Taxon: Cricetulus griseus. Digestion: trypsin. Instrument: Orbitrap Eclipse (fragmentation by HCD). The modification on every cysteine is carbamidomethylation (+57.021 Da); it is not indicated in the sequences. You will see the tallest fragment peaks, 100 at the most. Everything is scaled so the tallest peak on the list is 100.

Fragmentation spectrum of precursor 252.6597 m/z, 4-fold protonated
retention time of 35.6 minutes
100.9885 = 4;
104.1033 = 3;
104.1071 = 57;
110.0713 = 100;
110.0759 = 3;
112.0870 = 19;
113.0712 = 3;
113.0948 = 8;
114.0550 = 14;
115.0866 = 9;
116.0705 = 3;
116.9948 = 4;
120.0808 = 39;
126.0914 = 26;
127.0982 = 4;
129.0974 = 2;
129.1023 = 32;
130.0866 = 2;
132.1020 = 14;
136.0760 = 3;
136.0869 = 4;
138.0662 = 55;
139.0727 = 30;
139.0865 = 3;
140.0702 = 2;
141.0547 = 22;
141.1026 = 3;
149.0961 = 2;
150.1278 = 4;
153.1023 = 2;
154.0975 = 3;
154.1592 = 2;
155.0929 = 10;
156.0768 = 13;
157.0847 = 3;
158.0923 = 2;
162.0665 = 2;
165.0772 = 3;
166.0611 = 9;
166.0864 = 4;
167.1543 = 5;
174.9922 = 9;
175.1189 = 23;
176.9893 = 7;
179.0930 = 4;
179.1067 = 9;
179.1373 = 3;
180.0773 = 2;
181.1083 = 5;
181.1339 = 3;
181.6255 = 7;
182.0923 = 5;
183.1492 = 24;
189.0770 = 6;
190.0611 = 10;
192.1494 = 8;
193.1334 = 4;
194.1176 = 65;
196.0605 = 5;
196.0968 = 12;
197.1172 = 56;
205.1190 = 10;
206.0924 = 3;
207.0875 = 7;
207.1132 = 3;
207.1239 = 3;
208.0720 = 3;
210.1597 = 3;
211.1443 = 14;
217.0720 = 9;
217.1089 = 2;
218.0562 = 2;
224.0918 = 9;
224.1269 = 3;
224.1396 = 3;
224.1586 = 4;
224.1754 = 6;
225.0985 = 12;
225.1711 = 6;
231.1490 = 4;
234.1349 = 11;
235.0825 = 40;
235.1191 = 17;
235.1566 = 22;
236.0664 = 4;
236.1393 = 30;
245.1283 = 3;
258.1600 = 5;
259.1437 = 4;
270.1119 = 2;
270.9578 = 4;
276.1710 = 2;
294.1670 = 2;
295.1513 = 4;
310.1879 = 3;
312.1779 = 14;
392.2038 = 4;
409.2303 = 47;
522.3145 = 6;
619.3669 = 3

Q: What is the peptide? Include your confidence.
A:
1. IKFPLPHR - 99%

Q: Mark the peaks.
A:
Imm-H: 110.0713
Imm-R-NH3: 112.0870
Imm-F: 120.0808
y1-NH3: 158.0923
y1: 175.1189
y3 2+: 205.1190
b2-H2O: 224.1754
y2-H2O: 294.1670
y2-NH3: 295.1513
y5 2+: 310.1879
y2: 312.1779
y3-NH3: 392.2038
y3: 409.2303
y4: 522.3145
y5: 619.3669

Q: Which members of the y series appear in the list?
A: y1, y2, y3, y4 and y5.

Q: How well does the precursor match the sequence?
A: Computed m/z 252.6592, giving +2.1 ppm error.